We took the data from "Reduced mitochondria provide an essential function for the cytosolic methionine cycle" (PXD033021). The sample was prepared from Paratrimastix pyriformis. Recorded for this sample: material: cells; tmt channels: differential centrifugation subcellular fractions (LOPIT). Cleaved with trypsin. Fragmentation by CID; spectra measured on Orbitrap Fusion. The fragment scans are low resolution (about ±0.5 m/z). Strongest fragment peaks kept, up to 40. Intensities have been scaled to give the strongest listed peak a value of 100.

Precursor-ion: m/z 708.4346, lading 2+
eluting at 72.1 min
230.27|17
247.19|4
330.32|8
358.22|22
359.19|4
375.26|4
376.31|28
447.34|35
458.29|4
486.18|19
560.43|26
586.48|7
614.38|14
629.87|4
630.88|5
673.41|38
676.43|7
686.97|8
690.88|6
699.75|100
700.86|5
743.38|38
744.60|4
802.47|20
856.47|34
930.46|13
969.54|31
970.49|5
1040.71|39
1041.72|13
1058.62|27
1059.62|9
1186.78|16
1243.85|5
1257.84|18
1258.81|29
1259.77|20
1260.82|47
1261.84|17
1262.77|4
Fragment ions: 376.31 is y1 +K(+229.16), 447.34 is y2 +A, 560.43 is y3 +L, 673.41 is y4 +L, 802.47 is y5 +E, 930.46 is y6 +Q, 1058.62 is y7 +Q, 358.22 is b1 +(+229.16)-Q, 486.18 is b2 +Q, 614.38 is b3 +Q, 743.38 is b4 +E, 856.47 is b5 +L, 969.54 is b6 +L, 1040.71 is b7 +A, 330.32 is a1, 458.29 is a2, 586.48 is a3, 699.75 is prec-H2O^2+, 970.49 is b6 isotope, 1041.72 is b7 isotope, 1059.62 is y7 isotope
Shortlist:
#1 (+229.16)-QQQELLAK(+229.16) - confident
Matched intensity: 70%
Backbone bonds with an ion: 7 of 7
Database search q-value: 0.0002
Measured neutral mass: 1414.855 Da